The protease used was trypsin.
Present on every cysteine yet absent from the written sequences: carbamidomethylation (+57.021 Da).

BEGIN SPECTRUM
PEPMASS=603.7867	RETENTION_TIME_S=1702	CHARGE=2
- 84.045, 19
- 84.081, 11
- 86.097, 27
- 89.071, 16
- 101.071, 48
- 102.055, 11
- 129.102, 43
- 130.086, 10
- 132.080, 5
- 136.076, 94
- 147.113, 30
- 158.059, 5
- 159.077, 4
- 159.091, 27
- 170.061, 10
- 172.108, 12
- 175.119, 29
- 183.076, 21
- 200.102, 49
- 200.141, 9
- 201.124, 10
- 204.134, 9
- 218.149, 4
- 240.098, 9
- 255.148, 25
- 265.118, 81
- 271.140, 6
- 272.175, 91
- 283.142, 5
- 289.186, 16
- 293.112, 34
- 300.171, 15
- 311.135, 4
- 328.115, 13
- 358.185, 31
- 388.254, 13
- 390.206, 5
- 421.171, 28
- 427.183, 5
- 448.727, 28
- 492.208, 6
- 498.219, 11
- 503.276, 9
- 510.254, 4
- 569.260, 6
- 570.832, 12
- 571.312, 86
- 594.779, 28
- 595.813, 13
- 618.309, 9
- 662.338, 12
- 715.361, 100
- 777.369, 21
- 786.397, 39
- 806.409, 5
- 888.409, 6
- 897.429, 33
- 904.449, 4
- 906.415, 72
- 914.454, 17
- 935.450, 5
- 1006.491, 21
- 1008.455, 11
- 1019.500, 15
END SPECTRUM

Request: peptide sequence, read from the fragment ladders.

The precursor, m/z 603.7867 with charge state 2+, has neutral mass 1205.559 Da.

Series: y; read from: C-terminus; start: water plus a proton (19.018):
y1 147.113: +128.095 = K
y2 218.149: +71.036 = A
y3 289.186: +71.037 = A
y4 388.254: +99.068 = V
y5 503.276: +115.022 = D
y6 618.309: +115.033 = D
y7 715.361: +97.052 = P
y8 786.397: +71.036 = A
y9 914.454: +128.057 = Q
Spacing between the final y ion and MH+: 292.11 = a mass that would fit E + Y

Here is the b series, read from the N-terminus and starting from a proton (1.007):
b2 293.112: +292.105 = a mass that would fit E + Y
b3 421.171: +128.059 = Q
b4 492.208: +71.037 = A

So far the sequence reads <gap 292.105>QAPDDVAAK, with masses in place of the unread parts.

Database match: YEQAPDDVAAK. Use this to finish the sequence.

Gap 292.105 -> YE (292.106)
The whole peptide comes to 1205.556 Da, against 1205.559 measured.

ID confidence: very high
Peaks accounted for:
mz,ion
84.045,Imm-E-H2O
84.081,Imm-K-NH3
101.071,Imm-Q
102.055,Imm-E
129.102,y1-H2O
130.086,y1-NH3
136.076,Imm-Y
147.113,y1
172.108,QA-CO internal
200.102,QA internal
201.124,y2-NH3
218.149,y2
265.118,a2
289.186,y3
293.112,b2
328.115,PDD internal
358.185,y7²⁺
388.254,y4
421.171,b3
427.183,PDDV internal
448.727,y9-H2O²⁺
492.208,b4
498.219,PDDVA internal
503.276,y5
569.260,PDDVAA internal
594.779,p-H2O²⁺
618.309,y6
715.361,y7
786.397,y8
897.429,y9-NH3
914.454,y9